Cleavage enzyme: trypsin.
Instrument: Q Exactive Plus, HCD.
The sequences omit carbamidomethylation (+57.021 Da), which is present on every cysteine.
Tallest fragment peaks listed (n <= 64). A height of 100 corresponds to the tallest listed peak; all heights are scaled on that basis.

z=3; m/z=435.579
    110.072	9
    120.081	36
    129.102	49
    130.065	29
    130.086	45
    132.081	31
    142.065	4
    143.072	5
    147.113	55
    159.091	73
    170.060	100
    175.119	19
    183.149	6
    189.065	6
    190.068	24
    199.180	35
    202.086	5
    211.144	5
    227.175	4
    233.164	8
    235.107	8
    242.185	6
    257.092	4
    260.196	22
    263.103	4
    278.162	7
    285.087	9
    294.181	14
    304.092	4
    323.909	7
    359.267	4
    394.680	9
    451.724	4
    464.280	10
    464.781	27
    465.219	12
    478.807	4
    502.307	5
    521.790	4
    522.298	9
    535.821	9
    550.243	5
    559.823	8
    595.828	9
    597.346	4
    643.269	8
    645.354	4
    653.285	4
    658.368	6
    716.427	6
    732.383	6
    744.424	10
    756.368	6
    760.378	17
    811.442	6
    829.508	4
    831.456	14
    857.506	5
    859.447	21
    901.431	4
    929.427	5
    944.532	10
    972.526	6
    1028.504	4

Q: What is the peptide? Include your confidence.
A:
#1 WDFMRPIVLK - confident, 99%

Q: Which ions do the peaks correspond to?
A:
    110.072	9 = none
    120.081	36 = imm(F)
    129.102	49 = y1-H2O
    130.065	29 = none
    130.086	45 = y1-NH3
    132.081	31 = none
    142.065	4 = none
    143.072	5 = none
    147.113	55 = y1
    159.091	73 = imm(W)
    170.060	100 = none
    175.119	19 = none
    183.149	6 = none
    189.065	6 = none
    190.068	24 = none
    199.180	35 = none
    202.086	5 = none
    211.144	5 = none
    227.175	4 = none
    233.164	8 = none
    235.107	8 = none
    242.185	6 = y2-H2O
    257.092	4 = none
    260.196	22 = y2
    263.103	4 = none
    278.162	7 = none
    285.087	9 = none
    294.181	14 = none
    304.092	4 = none
    323.909	7 = none
    359.267	4 = y3
    394.680	9 = none
    451.724	4 = none
    464.280	10 = none
    464.781	27 = none
    465.219	12 = b7-NH3^2
    478.807	4 = none
    502.307	5 = y8^2
    521.790	4 = none
    522.298	9 = none
    535.821	9 = none
    550.243	5 = internal DFMR
    559.823	8 = y9^2
    595.828	9 = none
    597.346	4 = none
    643.269	8 = none
    645.354	4 = none
    653.285	4 = none
    658.368	6 = none
    716.427	6 = none
    732.383	6 = none
    744.424	10 = none
    756.368	6 = none
    760.378	17 = none
    811.442	6 = none
    829.508	4 = none
    831.456	14 = none
    857.506	5 = none
    859.447	21 = none
    901.431	4 = none
    929.427	5 = b7-NH3
    944.532	10 = none
    972.526	6 = none
    1028.504	4 = b8-NH3

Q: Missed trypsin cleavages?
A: Zero missed sites.